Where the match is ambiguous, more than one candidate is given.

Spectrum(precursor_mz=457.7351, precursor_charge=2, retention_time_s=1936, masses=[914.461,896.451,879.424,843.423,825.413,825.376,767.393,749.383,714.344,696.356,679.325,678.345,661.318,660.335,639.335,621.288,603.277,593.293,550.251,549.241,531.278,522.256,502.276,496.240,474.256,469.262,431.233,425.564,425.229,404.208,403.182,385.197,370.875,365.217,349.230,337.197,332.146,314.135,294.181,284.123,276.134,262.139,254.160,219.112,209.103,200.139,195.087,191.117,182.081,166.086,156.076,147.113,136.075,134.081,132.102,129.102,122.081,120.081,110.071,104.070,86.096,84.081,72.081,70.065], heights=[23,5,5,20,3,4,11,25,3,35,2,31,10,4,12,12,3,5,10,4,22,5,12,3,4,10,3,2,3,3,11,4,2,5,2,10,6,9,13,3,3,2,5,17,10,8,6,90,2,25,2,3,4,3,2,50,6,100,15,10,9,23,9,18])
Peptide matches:
- AFGHHAKF, probability 99%
Modified residues: none
Molecular formula: C44H59N13O9
Precursor error: -0.2 ppm
Explained intensity: 65%
Cleavages seen: 7 of 7
Protein's organism: Homo sapiens
Measured neutral mass: 913.456 Da
Residues the ladder does not order: none
Ion assignments:
84.081	immonium K-NH3
110.071	immonium H
120.081	immonium F
166.086	y1
191.117	a2
195.087	internal GH
200.139	internal AK
209.103	internal HA
219.112	b2
276.134	b3
294.181	y2
332.146	internal GHH
337.197	internal HAK
365.217	y3
403.182	internal GHHA
474.256	internal HHAK
502.276	y4
522.256	a5
550.251	b5
593.293	a6
603.277	b6-H2O
621.288	b6
639.335	y5
679.325	y6-NH3
696.356	y6
749.383	b7
843.423	y7
914.461	precursor

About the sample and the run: Species listed for the study: Homo sapiens and Human immunodeficiency virus 1. Experimental condition: strain: CD4.221-C*12:02; material: B lymphoblastoid cells; treatment: HIV-1 NL4-3 infection; genotype: virus wild type; time: 3 days post infection; extract: HLA class I peptides (W6/32 immunoprecipitation); fraction: even fraction pool. The experiment did not involve protease digestion of the sample. These spectra were measured on Q Exactive HF.